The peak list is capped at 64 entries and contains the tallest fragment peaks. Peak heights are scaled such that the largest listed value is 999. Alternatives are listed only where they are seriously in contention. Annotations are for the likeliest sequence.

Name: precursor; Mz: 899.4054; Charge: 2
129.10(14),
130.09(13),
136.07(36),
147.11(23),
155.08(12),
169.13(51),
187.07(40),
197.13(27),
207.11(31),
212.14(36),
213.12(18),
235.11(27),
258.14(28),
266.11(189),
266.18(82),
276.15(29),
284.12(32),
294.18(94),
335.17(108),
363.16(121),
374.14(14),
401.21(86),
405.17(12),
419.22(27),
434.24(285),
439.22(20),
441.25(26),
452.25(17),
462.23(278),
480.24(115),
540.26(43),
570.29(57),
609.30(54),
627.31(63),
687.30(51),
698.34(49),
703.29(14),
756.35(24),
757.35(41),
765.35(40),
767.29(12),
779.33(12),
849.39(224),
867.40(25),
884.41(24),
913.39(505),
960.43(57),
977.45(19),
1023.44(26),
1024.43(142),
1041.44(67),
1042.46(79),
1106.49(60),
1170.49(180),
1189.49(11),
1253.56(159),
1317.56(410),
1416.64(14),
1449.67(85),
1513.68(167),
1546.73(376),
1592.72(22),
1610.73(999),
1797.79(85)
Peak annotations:
147.11 → y1
276.15 → y2
439.22 → y3
540.26 → y4
687.30 → y5
913.39 → y7
1041.44 → y8
1170.49 → y9
1317.56 → y10
1416.64 → y11
1513.68 → y12
757.35 → y12++
1610.73 → y13
187.07 → b2
284.12 → b3
480.24 → b5
627.31 → b6
756.35 → b7
884.41 → b8
129.10 → y1-H2O
130.09 → y1-NH3
258.14 → y2-H2O
849.39 → y7-CH4SO
977.45 → y8-CH4SO
1023.44 → y8-H2O
1024.43 → y8-NH3
1106.49 → y9-CH4SO
1253.56 → y10-CH4SO
1449.67 → y12-CH4SO
1546.73 → y13-CH4SO
1592.72 → y13-H2O
266.11 → b3-H2O
363.16 → b4-H2O
462.23 → b5-H2O
609.30 → b6-H2O
452.25 → a5
155.08 → int GP
169.13 → int PV-CO
197.13 → int PV
294.18 → int PPV
374.14 → int PEM[+15.9949]
405.17 → int FEQ
441.25 → int PPVF
570.29 → int PPVFE
698.34 → int PPVFEQ
767.29 → int PEM[+15.9949]TYE
136.07 → imm. Y
Proposed sequence: EGPPVFEQPEM[+15.9949]TYEK as its M+1 isotope 90%
Modifications: oxidation on M11 | Formula: C80H117N17O28S | Monoisotopic mass: 1795.7975 Da | Matched intensity: 83% | Neutral mass: 1796.796 Da (M+1 peak)

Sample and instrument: Taxonomy: Arabidopsis thaliana. Recorded for this sample: strain: Col-0; extract: anti-YFP co-immunoprecipitate. Enzymatic digestion was performed using trypsin. The mass spectrometer was Q Exactive. Charge deconvolution was applied to those fragments whose charge was readable.